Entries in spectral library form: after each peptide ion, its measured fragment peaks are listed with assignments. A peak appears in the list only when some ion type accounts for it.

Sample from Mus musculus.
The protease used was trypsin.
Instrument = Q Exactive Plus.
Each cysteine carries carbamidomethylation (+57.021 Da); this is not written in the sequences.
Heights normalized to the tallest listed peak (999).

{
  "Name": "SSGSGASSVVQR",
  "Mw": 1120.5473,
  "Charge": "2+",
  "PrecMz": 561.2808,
  "data": [[84.045, 62, "Imm-Q-NH3"], [129.065, 135, "int(GA)"], [145.060, 161, "int(SG)"], [147.076, 356, "a2"], [157.060, 152, "b2-H2O"], [175.071, 334, "b2"], [175.119, 192, "y1"], [214.082, 342, "b3-H2O"], [216.097, 69, "int(SGA)"], [232.092, 100, "b3"], [273.118, 98, "int(GSGA)"], [286.149, 56, "y2-NH3"], [301.114, 56, "b4-H2O"], [303.177, 160, "y2"], [358.134, 59, "b5-H2O"], [402.245, 276, "y3"], [429.172, 75, "b6-H2O"], [465.244, 112, "y10-H2O²⁺"], [501.312, 139, "y4"], [552.271, 56, "prec-H2O²⁺"], [588.345, 373, "y5"], [675.377, 999, "y6"], [746.414, 320, "y7"], [803.435, 718, "y8"], [890.467, 237, "y9"], [947.488, 396, "y10"]]
}
Certainty: 99%

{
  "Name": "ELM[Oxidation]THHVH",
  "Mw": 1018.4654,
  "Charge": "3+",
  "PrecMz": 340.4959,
  "data": [[72.081, 461, "Imm-V"], [74.061, 189, "Imm-T"], [84.045, 694, "Imm-E-H2O"], [86.097, 999, "Imm-L/I"], [102.055, 360, "a1"], [110.072, 997, "Imm-H"], [156.077, 980, "y1"], [225.124, 105, "b2-H2O"], [237.135, 108, "y2-H2O"], [255.146, 103, "y2"], [265.135, 243, "y4²⁺"], [306.654, 226, "y5-H2O²⁺"], [315.660, 187, "y5²⁺"], [392.204, 105, "y3"], [529.259, 113, "y4"]]
}
Certainty: 99%